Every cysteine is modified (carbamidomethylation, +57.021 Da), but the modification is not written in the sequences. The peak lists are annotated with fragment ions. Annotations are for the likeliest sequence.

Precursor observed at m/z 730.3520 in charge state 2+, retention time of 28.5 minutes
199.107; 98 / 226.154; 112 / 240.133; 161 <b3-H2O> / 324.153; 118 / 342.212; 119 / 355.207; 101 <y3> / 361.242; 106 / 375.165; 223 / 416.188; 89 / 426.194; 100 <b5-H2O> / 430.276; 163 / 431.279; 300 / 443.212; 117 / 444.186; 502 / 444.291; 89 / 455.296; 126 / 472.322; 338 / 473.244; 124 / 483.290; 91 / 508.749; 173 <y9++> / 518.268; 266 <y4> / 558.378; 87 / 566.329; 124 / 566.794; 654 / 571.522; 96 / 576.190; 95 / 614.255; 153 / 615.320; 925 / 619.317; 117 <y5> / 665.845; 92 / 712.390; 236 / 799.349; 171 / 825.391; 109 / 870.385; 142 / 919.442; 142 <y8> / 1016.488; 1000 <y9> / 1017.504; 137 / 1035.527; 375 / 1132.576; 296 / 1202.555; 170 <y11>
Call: GTVGEPGGWTYHAK
Assignment confidence: 0.90
Alternatives: none in contention
Elemental formula: C66H94N18O20
Precursor mass error: +0.2 ppm
Cleavages seen: 6 of 13
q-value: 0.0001
Protein: CDP-diacylglycerol--glycerol-3-phosphate 3-phosphatidyltransferase (CTHT_0027700, G0S776)
Residues: 375-388
Taxon: Chaetomium thermophilum
Order not shown by the fragments: G1-V3, G4-E5, G7-W9, H12-K14

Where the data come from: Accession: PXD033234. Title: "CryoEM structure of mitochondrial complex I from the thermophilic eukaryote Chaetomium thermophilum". The sample was taken from Thermochaetoides thermophila. Recorded for this sample: material: purified mitochondrial complex I. Enzyme used for proteolysis: trypsin. Note that the data were acquired on Orbitrap Fusion Lumos with HCD fragmentation.